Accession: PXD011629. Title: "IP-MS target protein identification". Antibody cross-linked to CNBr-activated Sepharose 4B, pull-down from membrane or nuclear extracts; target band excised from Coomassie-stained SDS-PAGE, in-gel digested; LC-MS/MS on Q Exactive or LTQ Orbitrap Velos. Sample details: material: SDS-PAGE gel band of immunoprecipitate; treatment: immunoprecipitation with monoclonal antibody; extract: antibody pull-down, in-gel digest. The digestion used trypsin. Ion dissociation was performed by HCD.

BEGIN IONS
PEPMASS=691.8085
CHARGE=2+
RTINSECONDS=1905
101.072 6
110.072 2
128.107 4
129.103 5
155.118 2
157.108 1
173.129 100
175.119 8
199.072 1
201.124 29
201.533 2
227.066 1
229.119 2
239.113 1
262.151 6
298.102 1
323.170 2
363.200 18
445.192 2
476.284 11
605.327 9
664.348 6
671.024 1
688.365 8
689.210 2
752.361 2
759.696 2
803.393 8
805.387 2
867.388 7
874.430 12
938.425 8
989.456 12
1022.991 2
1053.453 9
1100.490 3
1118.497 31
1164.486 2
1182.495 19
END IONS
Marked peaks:
  175.12 y1 +R
  262.15 y2 +S
  363.20 y3 +T
  476.28 y4 +L
  605.33 y5 +E
  752.36 y6 +M(+15.99)
  867.39 y7 +D
  938.43 y8 +A
  1053.45 y9 +D
  1182.50 y10 +E
  201.12 b2 +TV
  445.19 b4 +ED
  157.11 y1-H2O
  688.37 y6-CH4SO
  803.39 y7-CH4SO
  874.43 y8-CH4SO
  989.46 y9-CH4SO
  1118.50 y10-CH4SO
  1164.49 y10-H2O
  173.13 a2
  229.12 int(VE)
Sequences that fit:
* TVEDADM(+15.99)ELTSR 99%
Molecular formula: C54H91N15O25S; Theoretical neutral mass: 1381.6031 Da; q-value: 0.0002; Residues whose order the peaks leave open: T1-V2